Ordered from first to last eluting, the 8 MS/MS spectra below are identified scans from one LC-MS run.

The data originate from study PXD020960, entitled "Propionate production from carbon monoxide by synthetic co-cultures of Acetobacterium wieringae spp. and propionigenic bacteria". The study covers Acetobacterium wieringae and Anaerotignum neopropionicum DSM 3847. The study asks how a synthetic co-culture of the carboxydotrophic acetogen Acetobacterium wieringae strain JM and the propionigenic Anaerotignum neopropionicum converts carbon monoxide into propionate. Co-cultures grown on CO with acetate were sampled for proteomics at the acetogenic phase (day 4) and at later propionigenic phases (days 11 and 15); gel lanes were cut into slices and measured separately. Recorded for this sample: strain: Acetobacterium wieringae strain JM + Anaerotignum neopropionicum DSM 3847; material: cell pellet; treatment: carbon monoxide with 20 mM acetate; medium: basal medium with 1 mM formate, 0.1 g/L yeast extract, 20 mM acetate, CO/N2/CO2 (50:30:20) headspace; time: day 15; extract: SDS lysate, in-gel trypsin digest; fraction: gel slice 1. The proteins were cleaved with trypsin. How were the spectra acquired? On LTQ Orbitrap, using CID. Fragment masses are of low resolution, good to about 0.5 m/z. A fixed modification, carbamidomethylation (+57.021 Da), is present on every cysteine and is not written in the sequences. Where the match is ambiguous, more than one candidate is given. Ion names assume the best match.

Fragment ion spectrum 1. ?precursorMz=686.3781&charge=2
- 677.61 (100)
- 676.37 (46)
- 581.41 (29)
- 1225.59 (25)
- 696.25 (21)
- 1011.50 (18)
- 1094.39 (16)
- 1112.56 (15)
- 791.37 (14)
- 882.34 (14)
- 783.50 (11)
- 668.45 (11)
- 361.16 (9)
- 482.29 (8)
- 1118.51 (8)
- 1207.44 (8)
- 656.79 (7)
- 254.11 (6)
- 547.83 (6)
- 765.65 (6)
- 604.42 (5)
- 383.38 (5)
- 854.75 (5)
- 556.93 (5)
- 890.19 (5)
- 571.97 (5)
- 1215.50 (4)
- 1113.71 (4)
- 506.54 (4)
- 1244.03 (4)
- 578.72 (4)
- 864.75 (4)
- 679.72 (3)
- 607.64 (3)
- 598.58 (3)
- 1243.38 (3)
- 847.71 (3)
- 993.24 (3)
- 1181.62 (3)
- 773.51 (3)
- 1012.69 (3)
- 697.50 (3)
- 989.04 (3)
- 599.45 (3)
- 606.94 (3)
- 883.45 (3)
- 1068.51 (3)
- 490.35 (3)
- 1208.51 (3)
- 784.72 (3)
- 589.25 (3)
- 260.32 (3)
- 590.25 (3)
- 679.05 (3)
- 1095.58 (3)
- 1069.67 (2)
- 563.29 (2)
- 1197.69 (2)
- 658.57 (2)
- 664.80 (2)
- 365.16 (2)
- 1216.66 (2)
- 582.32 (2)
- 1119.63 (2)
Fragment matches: y3 +TLK (361.16), y4 +E (490.35), y5 +V (589.25), y6 +S (676.37), y7 +N[Deamidated] (791.37), y10 +EVV (1118.51), y11 +P (1215.50), b2 +RP (254.11), b4 +EV (482.29), b5 +V (581.41), b6 +N[Deamidated] (696.25), b7 +S (783.50), b8 +V (882.34), b9 +E (1011.50), b10 +T (1112.56), b11 +L (1225.59), b3-H2O (365.16), b5-H2O (563.29), b10-H2O (1094.39), precursor-H2O++ (677.61), b5 M+1 (582.32), b8 M+1 (883.45), b9 M+1 (1012.69), b10 M+1 (1113.71), y10 M+1 (1119.63), y11 M+1 (1216.66)
Top hit: RPEVVN[Deamidated]SVETLK
Certainty: 0.99
PTMs: deamidation on N6; Chemical formula: C59H102N16O21; Cleavages seen: 10 of 11

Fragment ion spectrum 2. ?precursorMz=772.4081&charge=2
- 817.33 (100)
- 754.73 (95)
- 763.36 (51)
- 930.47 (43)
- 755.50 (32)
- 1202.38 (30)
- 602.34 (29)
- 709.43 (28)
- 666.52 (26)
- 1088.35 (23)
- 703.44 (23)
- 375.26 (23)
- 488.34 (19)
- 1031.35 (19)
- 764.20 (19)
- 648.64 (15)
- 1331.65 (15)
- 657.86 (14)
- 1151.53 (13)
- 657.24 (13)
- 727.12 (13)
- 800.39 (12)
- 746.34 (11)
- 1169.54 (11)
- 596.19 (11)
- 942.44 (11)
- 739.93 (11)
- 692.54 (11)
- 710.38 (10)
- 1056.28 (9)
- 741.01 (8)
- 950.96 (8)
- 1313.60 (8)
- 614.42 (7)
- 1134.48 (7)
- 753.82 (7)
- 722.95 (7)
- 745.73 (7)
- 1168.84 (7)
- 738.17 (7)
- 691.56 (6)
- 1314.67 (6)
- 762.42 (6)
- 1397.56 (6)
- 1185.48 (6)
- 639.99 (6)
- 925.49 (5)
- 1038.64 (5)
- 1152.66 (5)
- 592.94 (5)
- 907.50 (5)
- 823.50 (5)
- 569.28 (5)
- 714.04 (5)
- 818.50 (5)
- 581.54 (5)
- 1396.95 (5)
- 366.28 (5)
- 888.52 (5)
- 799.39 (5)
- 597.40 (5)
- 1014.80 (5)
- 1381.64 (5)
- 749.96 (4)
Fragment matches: y3 +NNK (375.26), y4 +L (488.34), y5 +N (602.34), y6 +T (703.44), y7 +N (817.33), y8 +I (930.47), y9 +T (1031.35), y10 +G (1088.35), y11 +N (1202.38), y12 +E (1331.65), y12++ (666.52), y13++ +L (722.95), b6 (614.42), b7 +I (727.12), b9 +NT (942.44), b10 +N (1056.28), b11 +L (1169.54), b13 +NN (1397.56), y7-H2O (799.39), y7-NH3 (800.39), y11-NH3 (1185.48), y12-H2O (1313.60), b6-H2O (596.19), b7-H2O (709.43), b8-H2O (823.50), b9-NH3 (925.49), b10-H2O (1038.64), b11-H2O (1151.53), precursor-H2O++ (763.36), y7 M+1 (818.50)
Top hit: VLENGTINTNLNNK
Certainty: 0.99
PTMs: none; Chemical formula: C64H110N20O24; Cleavages seen: 12 of 13; Peptide ends: one end was not made by the enzyme

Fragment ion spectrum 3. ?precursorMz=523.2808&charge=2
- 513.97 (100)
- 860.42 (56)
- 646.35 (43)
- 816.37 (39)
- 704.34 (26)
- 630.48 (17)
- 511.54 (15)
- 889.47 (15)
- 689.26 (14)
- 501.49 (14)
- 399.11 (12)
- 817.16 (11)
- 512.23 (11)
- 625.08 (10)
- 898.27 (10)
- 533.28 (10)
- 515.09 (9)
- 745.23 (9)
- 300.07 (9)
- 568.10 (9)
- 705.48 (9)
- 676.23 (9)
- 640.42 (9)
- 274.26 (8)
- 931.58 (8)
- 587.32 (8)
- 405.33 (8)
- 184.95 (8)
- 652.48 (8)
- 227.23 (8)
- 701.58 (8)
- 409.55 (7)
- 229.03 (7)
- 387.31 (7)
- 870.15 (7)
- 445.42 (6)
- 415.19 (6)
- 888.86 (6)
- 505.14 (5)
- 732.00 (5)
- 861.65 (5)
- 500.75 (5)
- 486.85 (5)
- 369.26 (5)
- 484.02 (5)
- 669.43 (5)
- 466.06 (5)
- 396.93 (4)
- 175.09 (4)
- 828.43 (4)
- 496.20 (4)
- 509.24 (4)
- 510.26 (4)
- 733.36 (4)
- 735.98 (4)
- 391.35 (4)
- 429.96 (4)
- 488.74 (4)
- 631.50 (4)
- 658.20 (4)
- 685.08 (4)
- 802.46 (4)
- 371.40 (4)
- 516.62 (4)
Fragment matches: y3 +EEK (405.33), y4 +Q (533.28), y5 +I (646.35), y6 +V (745.23), y7 +D (860.42), b2 +AL (184.95), b3 +D (300.07), b4 +V (399.11), b5 +I (512.23), b6 +Q (640.42), b8 +EE (898.27), precursor-H2O++ (513.97)
Top hit: ALDVIQEEK via the M+1 peak
Certainty: 0.90
PTMs: none; Chemical formula: C45H77N11O17; Cleavages seen: 6 of 8

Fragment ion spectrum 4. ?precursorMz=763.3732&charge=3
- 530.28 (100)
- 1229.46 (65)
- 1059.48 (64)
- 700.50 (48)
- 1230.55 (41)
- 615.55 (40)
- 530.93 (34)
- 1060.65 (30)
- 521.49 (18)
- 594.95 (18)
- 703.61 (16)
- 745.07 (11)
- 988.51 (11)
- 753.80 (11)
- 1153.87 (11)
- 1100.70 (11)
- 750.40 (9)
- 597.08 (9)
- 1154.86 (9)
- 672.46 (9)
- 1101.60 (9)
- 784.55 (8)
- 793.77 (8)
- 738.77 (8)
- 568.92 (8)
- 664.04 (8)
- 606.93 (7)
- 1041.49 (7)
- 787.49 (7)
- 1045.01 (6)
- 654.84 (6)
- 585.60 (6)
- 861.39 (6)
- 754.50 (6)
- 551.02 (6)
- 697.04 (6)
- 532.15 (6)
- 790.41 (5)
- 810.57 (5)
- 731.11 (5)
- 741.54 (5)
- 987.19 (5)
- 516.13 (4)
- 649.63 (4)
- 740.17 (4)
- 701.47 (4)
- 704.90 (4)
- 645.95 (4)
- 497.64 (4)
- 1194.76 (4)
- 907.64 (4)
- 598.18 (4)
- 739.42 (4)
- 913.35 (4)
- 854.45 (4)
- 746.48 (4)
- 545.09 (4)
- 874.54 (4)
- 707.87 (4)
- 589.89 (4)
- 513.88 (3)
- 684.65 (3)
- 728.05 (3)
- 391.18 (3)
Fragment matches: y6 (703.61), y7 +S (790.41), y10 +PGD (1059.48), y10++ (530.28), y11++ +E (594.95), y13++ +LL (707.87), b9 (874.54), b11 +LL (1100.70), b11++ (551.02), b12 +E (1229.46), b12++ (615.55), b13++ +P (664.04), b16++ +GDS (793.77), y10-H2O (1041.49), b7-NH3 (672.46), b16-H2O++ (784.55), y10 M+1 (1060.65), b11 M+1 (1101.60), b12 M+1 (1230.55)
Top hit: SISTDKGANLLEPGDSPSENTR
Certainty: 0.90
PTMs: none; Chemical formula: C93H154N28O39; Cleavages seen: 6 of 21; Peptide ends: one end was not made by the enzyme

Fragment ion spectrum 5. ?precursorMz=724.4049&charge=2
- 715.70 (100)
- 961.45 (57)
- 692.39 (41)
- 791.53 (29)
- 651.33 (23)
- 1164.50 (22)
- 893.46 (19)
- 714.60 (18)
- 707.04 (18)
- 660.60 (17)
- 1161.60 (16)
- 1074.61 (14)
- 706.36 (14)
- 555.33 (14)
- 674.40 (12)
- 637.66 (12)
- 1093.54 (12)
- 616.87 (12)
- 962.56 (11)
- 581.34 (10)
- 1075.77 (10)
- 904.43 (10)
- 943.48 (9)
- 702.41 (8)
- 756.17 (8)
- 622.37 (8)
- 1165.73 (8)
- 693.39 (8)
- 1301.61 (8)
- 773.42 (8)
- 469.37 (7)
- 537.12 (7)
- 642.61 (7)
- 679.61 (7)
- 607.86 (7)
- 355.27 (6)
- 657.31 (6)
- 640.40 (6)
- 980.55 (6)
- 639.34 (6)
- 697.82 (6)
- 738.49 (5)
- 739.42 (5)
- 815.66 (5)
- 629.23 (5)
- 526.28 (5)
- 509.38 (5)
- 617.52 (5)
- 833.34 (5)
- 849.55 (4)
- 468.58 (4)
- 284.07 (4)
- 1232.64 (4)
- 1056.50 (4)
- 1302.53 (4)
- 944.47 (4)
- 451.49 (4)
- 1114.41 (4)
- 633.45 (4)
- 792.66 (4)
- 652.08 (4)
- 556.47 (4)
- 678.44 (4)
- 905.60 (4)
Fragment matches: y2 +HK (284.07), y3 +A (355.27), y5 +SL (555.33), y6 +H (692.39), y7 +V (791.53), y8 +L (904.43), y9 +G (961.45), y10 +L (1074.61), y11 +S (1161.60), y11++ (581.34), y12 +A (1232.64), y12++ (616.87), b7 (657.31), b9 +VH (893.46), b10 +S (980.55), b11 +L (1093.54), b12 +A (1164.50), b13 +H (1301.61), b13++ (651.33), y7-H2O (773.42), y9-H2O (943.48), y10-H2O (1056.50), b6-H2O (526.28), b7-H2O (639.34), b7-NH3 (640.40), b8-H2O (738.49), precursor-H2O++ (715.70), y5 M+1 (556.47), y6 M+1 (693.39), y7 M+1 (792.66), y8 M+1 (905.60), y9 M+1 (962.56), y10 M+1 (1075.77), b13 M+1 (1302.53)
Top hit: TNASLGLVHSLAHK
Certainty: 0.99
PTMs: none; Chemical formula: C63H106N20O19; Cleavages seen: 12 of 13; Peptide ends: one end was not made by the enzyme

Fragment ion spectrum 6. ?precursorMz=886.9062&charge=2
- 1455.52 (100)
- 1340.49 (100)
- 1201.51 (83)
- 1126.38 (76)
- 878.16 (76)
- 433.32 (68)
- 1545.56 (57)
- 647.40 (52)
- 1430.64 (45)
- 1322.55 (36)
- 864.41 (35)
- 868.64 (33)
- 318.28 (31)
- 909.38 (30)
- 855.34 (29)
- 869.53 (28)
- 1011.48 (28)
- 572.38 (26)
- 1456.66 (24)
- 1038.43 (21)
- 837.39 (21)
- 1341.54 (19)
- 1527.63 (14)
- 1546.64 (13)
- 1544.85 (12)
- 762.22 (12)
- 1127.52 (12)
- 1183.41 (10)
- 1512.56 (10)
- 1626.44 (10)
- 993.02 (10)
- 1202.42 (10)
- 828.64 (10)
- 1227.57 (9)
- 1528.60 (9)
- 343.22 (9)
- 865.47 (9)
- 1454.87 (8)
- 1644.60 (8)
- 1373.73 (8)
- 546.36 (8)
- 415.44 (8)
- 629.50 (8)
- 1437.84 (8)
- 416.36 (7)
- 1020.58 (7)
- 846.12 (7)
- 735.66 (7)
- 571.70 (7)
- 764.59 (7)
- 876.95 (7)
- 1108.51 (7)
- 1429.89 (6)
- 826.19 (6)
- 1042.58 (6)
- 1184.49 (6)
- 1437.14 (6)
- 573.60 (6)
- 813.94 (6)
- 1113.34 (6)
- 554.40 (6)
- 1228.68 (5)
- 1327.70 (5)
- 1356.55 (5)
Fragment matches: y3 +GNK (318.28), y4 +N[Deamidated] (433.32), y5 +I (546.36), y6 +T (647.40), y7 +D (762.22), y8 +F (909.38), y9 +E (1038.43), y10 +Y (1201.51), y12 +GD (1373.73), y13 +G (1430.64), y14 +D (1545.56), y15++ +K (837.39), b3 +VKD (343.22), b6 +GGD (572.38), b8 +YE (864.41), b9 +F (1011.48), b10 +D (1126.38), b11 +T (1227.57), b12 +I (1340.49), b13 +N[Deamidated] (1455.52), b14 +G (1512.56), b15++ +N (813.94), y6-H2O (629.50), y9-H2O (1020.58), y10-H2O (1183.41), y12-NH3 (1356.55), y14-H2O (1527.63), y15-H2O++ (828.64), b6-H2O (554.40), b10-H2O (1108.51), b12-H2O (1322.55), precursor-H2O++ (878.16), b8 M+1 (865.47), b10 M+1 (1127.52), y10 M+1 (1202.42), b11 M+1 (1228.68), b12 M+1 (1341.54), b13 M+1 (1456.66), y14-H2O M+1 (1528.60), y14 M+1 (1546.64)
Top hit: VKDGGDYEFDTIN[Deamidated]GNK
Certainty: 0.95
PTMs: deamidation on N13; Chemical formula: C76H113N19O30; Cleavages seen: 14 of 15

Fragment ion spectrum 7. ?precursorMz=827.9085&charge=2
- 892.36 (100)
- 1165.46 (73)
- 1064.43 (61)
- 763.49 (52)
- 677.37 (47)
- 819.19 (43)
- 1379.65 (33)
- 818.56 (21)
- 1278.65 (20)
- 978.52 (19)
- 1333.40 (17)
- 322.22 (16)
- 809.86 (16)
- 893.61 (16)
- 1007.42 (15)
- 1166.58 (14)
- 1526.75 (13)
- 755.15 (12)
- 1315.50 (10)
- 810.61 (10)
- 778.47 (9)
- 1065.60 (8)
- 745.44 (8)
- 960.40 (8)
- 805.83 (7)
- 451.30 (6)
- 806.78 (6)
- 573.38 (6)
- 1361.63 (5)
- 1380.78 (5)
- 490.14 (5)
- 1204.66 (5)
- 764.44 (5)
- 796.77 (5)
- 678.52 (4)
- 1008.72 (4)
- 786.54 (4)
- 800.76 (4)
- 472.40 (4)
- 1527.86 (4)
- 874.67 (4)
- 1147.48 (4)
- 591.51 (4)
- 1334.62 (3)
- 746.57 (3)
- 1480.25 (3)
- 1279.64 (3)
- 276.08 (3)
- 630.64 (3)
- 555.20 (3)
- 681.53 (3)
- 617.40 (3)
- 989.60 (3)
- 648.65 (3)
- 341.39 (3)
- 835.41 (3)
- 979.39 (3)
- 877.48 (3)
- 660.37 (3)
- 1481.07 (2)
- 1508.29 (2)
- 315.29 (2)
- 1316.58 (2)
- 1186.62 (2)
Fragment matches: y2 +FR (322.22), y3 +E (451.30), y5 +PE (677.37), y6 +T (778.47), y7 +G (835.41), y8 +G (892.36), y9 +D (1007.42), y10 +G (1064.43), y11 +T (1165.46), y12 +I (1278.65), y13 +T (1379.65), y14 +F (1526.75), b2 +KF (276.08), b5 +TIT (591.51), b7 +GD (763.49), b9 +GG (877.48), b10 +T (978.52), b12 +PE (1204.66), y5-NH3 (660.37), y9-H2O (989.60), y11-H2O (1147.48), y13-H2O (1361.63), y14-H2O++ (755.15), b4-H2O (472.40), b5-H2O (573.38), b7-H2O (745.44), b12-H2O (1186.62), b13-H2O (1315.50), precursor-H2O++ (819.19), y5 M+1 (678.52), b7-H2O M+1 (746.57), b7 M+1 (764.44), b10 M+1 (979.39), y10 M+1 (1065.60), y11 M+1 (1166.58), y12 M+1 (1279.64), y13 M+1 (1380.78), y14 M+1 (1527.86)
Top hit: KFTITGDGGTPEEFR
Certainty: 0.99
PTMs: none; Chemical formula: C73H111N19O25; Cleavages seen: 12 of 14; Peptide ends: one end was not made by the enzyme

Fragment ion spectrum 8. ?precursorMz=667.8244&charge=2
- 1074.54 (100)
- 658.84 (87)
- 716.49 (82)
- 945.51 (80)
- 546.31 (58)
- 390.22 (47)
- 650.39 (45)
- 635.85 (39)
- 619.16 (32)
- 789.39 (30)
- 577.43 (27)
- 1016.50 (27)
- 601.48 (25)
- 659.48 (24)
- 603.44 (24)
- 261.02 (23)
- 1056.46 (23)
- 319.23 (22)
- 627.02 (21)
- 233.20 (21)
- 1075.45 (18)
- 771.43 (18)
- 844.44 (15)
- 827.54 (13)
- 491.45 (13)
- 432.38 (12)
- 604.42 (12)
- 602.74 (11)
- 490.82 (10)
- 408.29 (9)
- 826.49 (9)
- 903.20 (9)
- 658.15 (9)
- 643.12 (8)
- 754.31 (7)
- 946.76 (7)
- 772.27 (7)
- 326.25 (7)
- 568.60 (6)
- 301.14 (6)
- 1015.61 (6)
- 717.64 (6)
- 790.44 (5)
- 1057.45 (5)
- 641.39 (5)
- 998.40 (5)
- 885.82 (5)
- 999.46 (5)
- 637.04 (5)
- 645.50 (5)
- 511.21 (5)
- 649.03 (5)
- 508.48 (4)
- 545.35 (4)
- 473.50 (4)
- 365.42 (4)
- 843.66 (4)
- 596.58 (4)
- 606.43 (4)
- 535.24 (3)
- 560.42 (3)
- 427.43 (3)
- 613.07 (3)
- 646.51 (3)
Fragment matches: y2 +HY (319.23), y3 +I (432.38), y4 +N (546.31), y6 +GL (716.49), y7 +Q (844.44), y8 +T (945.51), y9 +E (1074.54), b2 +M[Oxidation]I (261.02), b3 +E (390.22), b4 +T (491.45), b5 +Q (619.16), b7 +GL (789.39), b9 +NI (1016.50), b10++ +H (577.43), y2-H2O (301.14), y5-H2O (641.39), y7-H2O (826.49), y9-H2O (1056.46), b7-H2O (771.43), a2 (233.20), precursor-H2O++ (658.84), y6 M+1 (717.64), b7-H2O M+1 (772.27), b7 M+1 (790.44), y9 M+1 (1075.45)
Top hit: M[Oxidation]IETQGLNIHY
Certainty: 0.99
PTMs: oxidation on M1; Chemical formula: C58H91N15O19S; Cleavages seen: 8 of 10; Peptide ends: one end was not made by the enzyme